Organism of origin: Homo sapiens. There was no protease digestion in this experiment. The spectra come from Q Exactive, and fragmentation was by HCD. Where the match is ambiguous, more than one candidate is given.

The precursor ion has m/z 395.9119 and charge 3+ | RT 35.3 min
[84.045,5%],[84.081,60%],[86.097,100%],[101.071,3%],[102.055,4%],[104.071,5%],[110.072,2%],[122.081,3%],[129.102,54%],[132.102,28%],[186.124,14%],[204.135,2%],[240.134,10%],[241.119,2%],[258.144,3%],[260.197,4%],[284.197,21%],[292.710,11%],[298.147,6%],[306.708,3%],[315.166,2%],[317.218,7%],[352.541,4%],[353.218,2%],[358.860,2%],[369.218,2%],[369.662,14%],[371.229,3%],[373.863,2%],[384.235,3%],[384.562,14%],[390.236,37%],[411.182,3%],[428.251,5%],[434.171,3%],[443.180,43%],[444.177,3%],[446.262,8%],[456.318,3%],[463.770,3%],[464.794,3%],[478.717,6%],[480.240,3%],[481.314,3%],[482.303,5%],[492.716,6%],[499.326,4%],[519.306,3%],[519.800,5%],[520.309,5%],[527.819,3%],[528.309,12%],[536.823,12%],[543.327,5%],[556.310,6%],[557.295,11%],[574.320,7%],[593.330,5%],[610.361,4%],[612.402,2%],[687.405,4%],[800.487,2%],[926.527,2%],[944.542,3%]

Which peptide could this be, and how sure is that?
KEKLIQEGKL 99%

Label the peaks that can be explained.
132.102 (y1), 260.197 (y2), 317.218 (y3), 446.262 (y4), 574.320 (y5), 687.405 (y6), 800.487 (y7), 464.794 (y8(2+)), 258.144 (b2), 499.326 (b4), 612.402 (b5), 306.708 (b5(2+)), 926.527 (b8), 463.770 (b8(2+)), 527.819 (b9(2+)), 428.251 (y4-H2O), 556.310 (y5-H2O), 557.295 (y5-NH3), 520.309 (y9-H2O(2+)), 240.134 (b2-H2O), 241.119 (b2-NH3), 369.218 (b3-NH3), 481.314 (b4-H2O), 482.303 (b4-NH3), 519.306 (b9-NH3(2+)), 390.236 (precursor-NH3(3+)), 186.124 (internal-GK), 315.166 (internal-EGK), 353.218 (internal-EKL-H2O), 371.229 (internal-EKL), 84.045 (Imm-E-H2O), 84.081 (Imm-K-NH3), 86.097 (Imm-L/I), 101.071 (Imm-Q), 102.055 (Imm-E)

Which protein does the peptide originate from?
NADH dehydrogenase [ubiquinone] 1 beta subcomplex subunit 4 (NDUFB4, O95168), residues 112 to 121.

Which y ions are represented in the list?
y1, y2, y3, y4, y5, y6, y7 and y8.

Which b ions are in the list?
b2, b4, b5, b8 and b9.

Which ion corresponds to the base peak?
m/z 86.097 is Imm-L/I: the immonium ion of leucine or isoleucine.